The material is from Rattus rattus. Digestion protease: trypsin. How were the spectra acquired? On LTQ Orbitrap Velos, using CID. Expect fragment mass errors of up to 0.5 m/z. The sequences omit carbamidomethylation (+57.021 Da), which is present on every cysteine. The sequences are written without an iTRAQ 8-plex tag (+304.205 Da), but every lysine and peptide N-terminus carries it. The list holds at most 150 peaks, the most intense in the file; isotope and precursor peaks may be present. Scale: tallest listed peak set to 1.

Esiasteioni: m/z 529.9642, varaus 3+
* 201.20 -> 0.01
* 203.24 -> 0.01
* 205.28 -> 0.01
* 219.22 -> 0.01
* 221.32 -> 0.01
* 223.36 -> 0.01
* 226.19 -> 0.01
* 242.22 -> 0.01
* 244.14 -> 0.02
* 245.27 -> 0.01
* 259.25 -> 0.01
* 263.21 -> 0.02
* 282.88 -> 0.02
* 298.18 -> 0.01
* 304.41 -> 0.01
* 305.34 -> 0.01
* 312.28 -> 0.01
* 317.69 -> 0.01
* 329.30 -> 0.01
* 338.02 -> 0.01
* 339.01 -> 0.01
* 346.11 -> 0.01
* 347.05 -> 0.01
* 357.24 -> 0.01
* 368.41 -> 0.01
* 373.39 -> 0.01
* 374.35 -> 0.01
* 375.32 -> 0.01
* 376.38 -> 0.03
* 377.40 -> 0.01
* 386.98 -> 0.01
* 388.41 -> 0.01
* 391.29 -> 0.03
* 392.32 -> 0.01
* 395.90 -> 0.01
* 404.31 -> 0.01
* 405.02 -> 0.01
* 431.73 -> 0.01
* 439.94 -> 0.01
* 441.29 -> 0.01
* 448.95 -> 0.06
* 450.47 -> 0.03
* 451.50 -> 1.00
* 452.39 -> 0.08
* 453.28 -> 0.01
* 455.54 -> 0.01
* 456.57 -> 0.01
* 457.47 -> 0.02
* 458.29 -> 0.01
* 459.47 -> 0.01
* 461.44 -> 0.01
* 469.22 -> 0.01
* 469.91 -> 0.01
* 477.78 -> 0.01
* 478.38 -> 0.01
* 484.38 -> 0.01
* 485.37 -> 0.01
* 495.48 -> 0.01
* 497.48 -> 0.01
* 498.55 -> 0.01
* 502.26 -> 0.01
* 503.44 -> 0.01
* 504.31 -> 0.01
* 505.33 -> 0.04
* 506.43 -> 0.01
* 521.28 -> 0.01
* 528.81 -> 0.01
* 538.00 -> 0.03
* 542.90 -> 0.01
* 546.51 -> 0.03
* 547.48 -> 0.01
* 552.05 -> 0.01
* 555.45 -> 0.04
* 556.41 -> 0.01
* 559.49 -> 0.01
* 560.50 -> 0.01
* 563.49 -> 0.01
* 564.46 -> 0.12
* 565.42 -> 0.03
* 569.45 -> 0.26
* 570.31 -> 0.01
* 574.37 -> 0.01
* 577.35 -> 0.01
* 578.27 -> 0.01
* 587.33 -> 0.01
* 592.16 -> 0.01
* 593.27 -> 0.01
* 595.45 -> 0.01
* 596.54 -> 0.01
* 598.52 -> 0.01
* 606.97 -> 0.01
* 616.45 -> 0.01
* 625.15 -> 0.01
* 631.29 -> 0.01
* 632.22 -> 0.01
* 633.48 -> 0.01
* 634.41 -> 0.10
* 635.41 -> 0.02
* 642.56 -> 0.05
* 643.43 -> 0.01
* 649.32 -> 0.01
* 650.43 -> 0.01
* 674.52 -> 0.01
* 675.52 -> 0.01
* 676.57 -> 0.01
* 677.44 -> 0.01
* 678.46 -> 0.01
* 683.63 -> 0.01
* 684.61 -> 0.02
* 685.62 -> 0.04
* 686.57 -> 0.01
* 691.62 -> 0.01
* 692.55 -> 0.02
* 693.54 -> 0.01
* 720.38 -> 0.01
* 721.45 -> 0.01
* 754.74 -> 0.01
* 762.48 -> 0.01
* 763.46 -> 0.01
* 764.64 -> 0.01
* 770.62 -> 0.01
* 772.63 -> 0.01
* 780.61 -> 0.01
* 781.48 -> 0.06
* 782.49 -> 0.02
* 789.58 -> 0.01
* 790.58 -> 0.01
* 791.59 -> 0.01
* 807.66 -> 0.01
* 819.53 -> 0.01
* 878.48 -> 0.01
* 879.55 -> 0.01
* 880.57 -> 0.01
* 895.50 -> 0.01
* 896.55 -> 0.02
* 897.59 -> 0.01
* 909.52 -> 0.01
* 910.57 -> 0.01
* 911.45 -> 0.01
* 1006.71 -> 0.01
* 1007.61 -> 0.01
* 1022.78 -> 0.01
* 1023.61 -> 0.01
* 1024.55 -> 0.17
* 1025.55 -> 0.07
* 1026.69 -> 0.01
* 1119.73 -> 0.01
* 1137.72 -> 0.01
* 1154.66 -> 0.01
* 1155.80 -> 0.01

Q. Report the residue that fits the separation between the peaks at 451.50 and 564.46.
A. The interval measures 112.96 and matches leucine or isoleucine (L/I), residue mass 113.08.

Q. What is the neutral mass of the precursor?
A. Using (m/z − 1.00728) × 3, the mass is 1586.871 Da.

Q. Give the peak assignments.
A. 451.50 y1 +K, 564.46 y2 +I, 282.88 y2(2+), 376.38 b1 +A, 505.33 b2 +E, 634.41 b3 +E, 781.48 b4 +F, 391.29 b4(2+), 896.55 b5 +D, 448.95 b5(2+), 1024.55 b6 +Q, 569.45 b7(2+) +I, 546.51 y2-18, 377.40 b1 isotope, 452.39 y1 isotope, 506.43 b2 isotope, 547.48 y2-18 isotope, 565.42 y2 isotope, 635.41 b3 isotope, 782.49 b4 isotope, 897.59 b5 isotope, 1025.55 b6 isotope

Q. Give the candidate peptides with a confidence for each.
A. {"AEEFDQIK": "99%"}

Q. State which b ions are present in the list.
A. b1, b2, b3, b4, b5, b6 and b7.